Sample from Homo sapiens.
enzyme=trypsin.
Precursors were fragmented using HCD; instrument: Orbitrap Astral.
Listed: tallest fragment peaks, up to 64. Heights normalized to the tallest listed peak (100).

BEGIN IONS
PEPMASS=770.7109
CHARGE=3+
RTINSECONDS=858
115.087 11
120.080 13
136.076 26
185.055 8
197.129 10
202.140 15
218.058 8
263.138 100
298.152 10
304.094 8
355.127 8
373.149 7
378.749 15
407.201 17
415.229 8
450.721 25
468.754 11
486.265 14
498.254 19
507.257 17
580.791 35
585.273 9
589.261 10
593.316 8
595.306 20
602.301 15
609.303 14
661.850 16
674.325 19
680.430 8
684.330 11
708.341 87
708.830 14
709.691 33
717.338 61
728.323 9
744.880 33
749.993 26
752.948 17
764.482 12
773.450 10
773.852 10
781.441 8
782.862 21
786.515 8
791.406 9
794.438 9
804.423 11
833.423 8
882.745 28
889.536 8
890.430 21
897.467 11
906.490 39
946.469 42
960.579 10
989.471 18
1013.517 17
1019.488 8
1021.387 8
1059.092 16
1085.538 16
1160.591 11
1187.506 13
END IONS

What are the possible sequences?
(tmtpro)-C(cam)HPNSIFGESMIEIGAPF, probability 99%

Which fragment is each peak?
263.138  y2
602.301  b2
407.201  b4^2
450.721  b5^2
1013.517  b6
507.257  b6^2
1160.591  b7
580.791  b7^2
609.303  b8^2
717.338  b10^2
782.862  b11^2
946.469  y9-H2O
498.254  b6-H2O^2
708.341  b10-H2O^2
708.830  b10-NH3^2
773.852  b11-H2O^2
120.080  immonium F

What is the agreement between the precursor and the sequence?
The mass error is -1.6 ppm, as the calculated m/z is 770.7121.

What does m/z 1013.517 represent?
Identity of m/z 1013.517: b6 - the first 6 residues (CHPNSI), charge 1+.

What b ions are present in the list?
b2, b4, b5, b6, b7, b8, b10 and b11.

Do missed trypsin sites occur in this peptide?
Zero missed sites.